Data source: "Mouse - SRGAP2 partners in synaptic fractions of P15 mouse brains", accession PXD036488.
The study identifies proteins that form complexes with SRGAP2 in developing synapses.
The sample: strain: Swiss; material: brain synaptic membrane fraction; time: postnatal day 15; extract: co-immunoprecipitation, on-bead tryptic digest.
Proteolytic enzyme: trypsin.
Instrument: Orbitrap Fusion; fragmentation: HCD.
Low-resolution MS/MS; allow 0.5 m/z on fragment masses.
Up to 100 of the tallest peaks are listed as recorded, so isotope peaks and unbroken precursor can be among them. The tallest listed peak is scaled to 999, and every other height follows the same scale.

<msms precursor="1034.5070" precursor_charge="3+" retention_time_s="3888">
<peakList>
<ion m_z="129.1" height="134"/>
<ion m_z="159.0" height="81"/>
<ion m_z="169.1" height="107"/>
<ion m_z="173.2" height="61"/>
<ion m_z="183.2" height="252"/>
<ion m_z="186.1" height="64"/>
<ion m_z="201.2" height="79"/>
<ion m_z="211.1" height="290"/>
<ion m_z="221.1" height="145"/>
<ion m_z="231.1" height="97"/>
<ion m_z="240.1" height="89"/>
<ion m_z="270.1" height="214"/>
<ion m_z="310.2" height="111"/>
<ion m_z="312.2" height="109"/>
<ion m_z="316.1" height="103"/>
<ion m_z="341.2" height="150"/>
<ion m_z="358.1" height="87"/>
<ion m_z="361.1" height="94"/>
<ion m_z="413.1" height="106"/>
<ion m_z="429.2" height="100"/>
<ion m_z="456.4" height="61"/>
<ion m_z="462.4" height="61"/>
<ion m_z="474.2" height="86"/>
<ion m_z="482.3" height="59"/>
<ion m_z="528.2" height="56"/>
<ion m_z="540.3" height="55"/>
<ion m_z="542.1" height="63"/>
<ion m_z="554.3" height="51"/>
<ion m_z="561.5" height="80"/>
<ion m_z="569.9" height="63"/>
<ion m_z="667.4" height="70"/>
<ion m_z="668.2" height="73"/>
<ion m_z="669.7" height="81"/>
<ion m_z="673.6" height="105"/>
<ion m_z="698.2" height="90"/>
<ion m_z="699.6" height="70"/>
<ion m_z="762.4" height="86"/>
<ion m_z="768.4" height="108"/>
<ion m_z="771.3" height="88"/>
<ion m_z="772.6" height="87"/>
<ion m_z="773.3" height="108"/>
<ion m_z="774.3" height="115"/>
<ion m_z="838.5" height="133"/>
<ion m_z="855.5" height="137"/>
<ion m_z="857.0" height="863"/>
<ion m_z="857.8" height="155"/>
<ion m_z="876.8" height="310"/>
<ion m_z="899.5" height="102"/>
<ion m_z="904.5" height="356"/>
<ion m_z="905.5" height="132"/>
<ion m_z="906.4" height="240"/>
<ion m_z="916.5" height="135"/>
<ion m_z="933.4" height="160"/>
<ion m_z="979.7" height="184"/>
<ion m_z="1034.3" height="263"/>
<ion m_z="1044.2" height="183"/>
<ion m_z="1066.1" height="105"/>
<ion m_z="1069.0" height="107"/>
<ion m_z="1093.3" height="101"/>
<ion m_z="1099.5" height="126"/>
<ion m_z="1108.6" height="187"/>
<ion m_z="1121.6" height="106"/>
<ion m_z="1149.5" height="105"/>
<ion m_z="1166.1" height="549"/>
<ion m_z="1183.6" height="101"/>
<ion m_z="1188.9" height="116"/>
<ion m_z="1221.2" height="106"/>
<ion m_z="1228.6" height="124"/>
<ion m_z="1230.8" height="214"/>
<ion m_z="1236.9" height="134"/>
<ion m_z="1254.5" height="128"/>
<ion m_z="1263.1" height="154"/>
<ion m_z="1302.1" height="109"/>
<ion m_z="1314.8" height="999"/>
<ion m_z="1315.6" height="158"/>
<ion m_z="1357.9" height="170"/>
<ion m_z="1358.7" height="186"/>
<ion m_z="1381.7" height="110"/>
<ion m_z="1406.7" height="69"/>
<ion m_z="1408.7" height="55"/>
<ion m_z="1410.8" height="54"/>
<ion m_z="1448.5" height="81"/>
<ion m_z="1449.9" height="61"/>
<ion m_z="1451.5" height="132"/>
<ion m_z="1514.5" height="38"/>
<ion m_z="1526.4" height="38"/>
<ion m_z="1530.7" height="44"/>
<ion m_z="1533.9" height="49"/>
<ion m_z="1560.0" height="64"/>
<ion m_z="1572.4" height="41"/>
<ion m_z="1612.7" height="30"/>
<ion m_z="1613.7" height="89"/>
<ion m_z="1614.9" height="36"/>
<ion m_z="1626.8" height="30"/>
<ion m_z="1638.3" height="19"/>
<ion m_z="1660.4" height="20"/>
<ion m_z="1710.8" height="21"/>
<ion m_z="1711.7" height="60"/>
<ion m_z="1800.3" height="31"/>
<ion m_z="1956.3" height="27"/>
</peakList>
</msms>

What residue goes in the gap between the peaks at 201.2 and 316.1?
The match is aspartate (D): gap 114.9, residue mass 115.0.

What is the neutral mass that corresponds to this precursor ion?
3100.499 Da, obtained as 3 × (m/z − 1.00728).

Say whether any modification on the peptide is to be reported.
None to report.

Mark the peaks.
1121.6: y10 | 561.5: y10²⁺ | 773.3: y14²⁺ | 857.0: y16²⁺ +PA | 906.4: y17²⁺ +V | 1044.2: y19²⁺ +QF | 1108.6: y20²⁺ +E | 1166.1: y21²⁺ +D | 1230.8: y22²⁺ +E | 1314.8: y24²⁺ +PA | 876.8: y24³⁺ | 1451.5: y27²⁺ +DAS | 201.2: b2 +LS | 316.1: b3 +D | 474.2: b5 +AS | 771.3: b8 +PAE | 1228.6: b24²⁺ | 904.5: y8-NH3 | 1099.5: y20-H2O²⁺ | 183.2: b2-H2O | 1263.1: b25-H2O²⁺ | 173.2: a2 | 905.5: y8-NH3 iso1

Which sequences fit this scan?
- LSDASPAEDEQFVPAPLNVAETSSSVRER (confident)

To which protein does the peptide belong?
Kinectin (Ktn1, Q61595), residues 86 to 114.

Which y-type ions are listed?
y10, y14, y16, y17, y19, y20, y21, y22, y24 and y27.